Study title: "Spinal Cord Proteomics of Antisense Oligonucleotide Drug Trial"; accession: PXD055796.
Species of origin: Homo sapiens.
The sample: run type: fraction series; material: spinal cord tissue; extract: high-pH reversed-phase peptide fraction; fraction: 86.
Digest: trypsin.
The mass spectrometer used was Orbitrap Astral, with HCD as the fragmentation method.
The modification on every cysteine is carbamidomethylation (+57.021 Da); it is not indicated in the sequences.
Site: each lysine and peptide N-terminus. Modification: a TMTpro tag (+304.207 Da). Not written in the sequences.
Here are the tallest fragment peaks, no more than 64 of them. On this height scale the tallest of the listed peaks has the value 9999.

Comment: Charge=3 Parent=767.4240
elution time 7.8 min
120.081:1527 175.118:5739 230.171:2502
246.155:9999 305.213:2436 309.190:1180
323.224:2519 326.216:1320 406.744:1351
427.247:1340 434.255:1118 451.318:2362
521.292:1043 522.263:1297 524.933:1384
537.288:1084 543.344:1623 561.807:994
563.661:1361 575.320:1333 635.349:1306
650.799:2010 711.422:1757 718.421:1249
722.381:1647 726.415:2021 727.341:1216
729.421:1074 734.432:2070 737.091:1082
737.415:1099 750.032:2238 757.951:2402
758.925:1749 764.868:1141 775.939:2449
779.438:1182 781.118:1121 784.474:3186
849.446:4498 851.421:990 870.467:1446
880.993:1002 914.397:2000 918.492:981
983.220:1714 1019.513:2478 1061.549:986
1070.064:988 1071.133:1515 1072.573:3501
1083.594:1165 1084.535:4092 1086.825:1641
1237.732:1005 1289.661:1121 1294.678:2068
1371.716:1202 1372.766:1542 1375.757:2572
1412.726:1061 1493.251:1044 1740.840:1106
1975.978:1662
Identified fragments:
175.118: y1
246.155: y2
575.320: y5
722.381: y6
851.421: y7
1019.513: y9
726.415: y10++
522.263: b2
635.349: b3
849.446: b5
880.993: y13-H2O++
120.081: imm(F)
305.213: whole tag
Best hit: GCIVDKPAEFTIDAR
Estimated confidence: 99%
Competing matches: -
PTMs: only the fixed ones
Theoretical neutral mass: 2299.2491 Da
Error: +0.4 ppm
Explained intensity: 31%
Protein: Filamin-C (FLNC, Q14315)
Residues: 681-695
Cleavage: one end was not made by the enzyme
Residues the ladder does not order: G1-C2, V4-D5, P7-A8, T11-D13